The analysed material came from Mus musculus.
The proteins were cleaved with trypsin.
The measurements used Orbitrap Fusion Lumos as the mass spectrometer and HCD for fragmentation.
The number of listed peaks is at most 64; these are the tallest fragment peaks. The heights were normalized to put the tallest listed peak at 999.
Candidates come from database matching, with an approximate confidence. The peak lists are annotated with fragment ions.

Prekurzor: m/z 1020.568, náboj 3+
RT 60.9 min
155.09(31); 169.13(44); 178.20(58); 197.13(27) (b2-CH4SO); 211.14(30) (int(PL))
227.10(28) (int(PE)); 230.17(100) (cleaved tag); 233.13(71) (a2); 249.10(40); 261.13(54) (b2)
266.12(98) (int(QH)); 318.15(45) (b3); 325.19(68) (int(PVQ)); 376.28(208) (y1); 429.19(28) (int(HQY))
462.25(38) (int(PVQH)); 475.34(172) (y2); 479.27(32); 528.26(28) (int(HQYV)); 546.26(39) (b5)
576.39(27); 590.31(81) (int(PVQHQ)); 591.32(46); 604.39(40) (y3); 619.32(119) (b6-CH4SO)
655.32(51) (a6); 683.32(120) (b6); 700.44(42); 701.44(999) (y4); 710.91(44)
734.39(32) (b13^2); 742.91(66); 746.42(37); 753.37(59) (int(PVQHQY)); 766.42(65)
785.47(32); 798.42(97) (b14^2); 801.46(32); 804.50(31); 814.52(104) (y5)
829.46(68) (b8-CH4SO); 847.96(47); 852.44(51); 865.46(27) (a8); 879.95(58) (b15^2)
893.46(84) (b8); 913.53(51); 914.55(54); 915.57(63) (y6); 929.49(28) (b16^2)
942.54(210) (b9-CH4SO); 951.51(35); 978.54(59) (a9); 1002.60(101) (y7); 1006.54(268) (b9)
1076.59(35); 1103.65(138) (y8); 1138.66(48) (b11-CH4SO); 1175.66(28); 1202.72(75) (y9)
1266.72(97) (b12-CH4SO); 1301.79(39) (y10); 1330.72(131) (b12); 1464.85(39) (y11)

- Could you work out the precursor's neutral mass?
  (m/z − 1.00728) × 3 = 3058.682 Da.

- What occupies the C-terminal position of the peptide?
  Lysine, written K.

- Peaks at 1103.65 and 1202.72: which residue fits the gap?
  Gap of 99.07 observed, consistent with residue mass 99.07 for valine (V).

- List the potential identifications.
  M[+15.9949]IGLDHPLIPVQHQYVVTSTIPEVK[+229.1629] (0.99)

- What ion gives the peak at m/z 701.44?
  Identity of m/z 701.44: y4 - the last 4 residues (PEVK), charge 1+.

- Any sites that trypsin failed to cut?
  No site was missed.

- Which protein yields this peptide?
  Dimethylglycine dehydrogenase, mitochondrial (Dmgdh, Q9DBT9), residues 251 to 275.

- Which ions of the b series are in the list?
  b2, b3, b5, b6, b8, b9, b12, b13, b14, b15 and b16.